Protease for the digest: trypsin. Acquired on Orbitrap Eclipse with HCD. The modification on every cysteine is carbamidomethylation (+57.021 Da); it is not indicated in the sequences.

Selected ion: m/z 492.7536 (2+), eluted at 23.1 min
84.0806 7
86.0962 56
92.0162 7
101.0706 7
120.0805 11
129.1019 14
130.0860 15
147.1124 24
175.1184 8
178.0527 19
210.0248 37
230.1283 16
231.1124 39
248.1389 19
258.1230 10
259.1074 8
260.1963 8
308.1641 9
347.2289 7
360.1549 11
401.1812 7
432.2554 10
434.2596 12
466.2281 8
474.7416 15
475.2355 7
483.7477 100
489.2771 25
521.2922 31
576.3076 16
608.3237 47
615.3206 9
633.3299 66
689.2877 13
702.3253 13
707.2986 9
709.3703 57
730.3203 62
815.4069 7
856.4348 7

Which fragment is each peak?
84.08 (imm K-NH3), 86.10 (imm L/I), 101.07 (a1+), 120.08 (imm F), 129.10 (y1-H2O+), 130.09 (y1-NH3+), 147.11 (y1+), 248.14 (a2+), 258.12 (b2-H2O+), 259.11 (b2-NH3+), 260.20 (y2+), 347.23 (y3+), 360.15 (b3-NH3+), 434.26 (y4+), 483.75 (p-H2O++), 521.29 (y5+), 608.32 (y6+), 707.30 (b7-H2O+), 709.37 (y7+), 856.43 (y8+)

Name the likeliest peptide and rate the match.
QFTSSSSIK
Confidence: very high
Lower-ranked matches: none in contention

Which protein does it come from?
Keratin, type I cytoskeletal 17 (Krt17, Q9QWL7), residues 7 to 15; the same sequence is also encoded elsewhere (other genes: 1).

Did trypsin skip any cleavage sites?
No site was missed.

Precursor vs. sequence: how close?
Against the calculated m/z of 492.7535, the error is +0.3 ppm.

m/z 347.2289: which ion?
m/z 347.2289 is y3+: the last 3 residues (SIK), charge 1+.